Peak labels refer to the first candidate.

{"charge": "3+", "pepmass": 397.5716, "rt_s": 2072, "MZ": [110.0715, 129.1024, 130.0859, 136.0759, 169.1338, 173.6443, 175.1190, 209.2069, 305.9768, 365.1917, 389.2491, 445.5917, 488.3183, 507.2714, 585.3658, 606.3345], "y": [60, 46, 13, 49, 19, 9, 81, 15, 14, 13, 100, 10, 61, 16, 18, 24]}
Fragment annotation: 175.12 [y1 +R] | 389.25 [y3 +TL] | 488.32 [y4 +V] | 585.37 [y5 +P] | 365.19 [b3 +VQH] | 606.33 [b6 +LGA] | 110.07 [Imm-H]
Top candidate: VQHLGAPVTLR
Reliability: very high
Modifications: none
Elemental formula: C53H91N17O14
Calculated mass: 1189.6931 Da
Mass error: -0.1 ppm
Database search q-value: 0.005
Measured neutral mass: 1189.693 Da
Order not shown by the fragments: V1-H3, L4-A6, T9-L10

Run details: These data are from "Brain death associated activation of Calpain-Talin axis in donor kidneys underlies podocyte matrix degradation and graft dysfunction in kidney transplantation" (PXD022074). This sample is of Homo sapiens origin. Biopsies homogenised in RIPA with inhibitors; pools of five per outcome separated by SDS-PAGE, lanes cut into horizontal slices, in-gel reduction, alkylation and trypsin digestion; nano-UHPLC-MS/MS on Q Exactive HF, label-free. Experimental condition: run type: fraction series; material: kidney cortex biopsy, pooled; fraction: gel slice 10. Protease: trypsin. Acquisition was done on Q Exactive HF.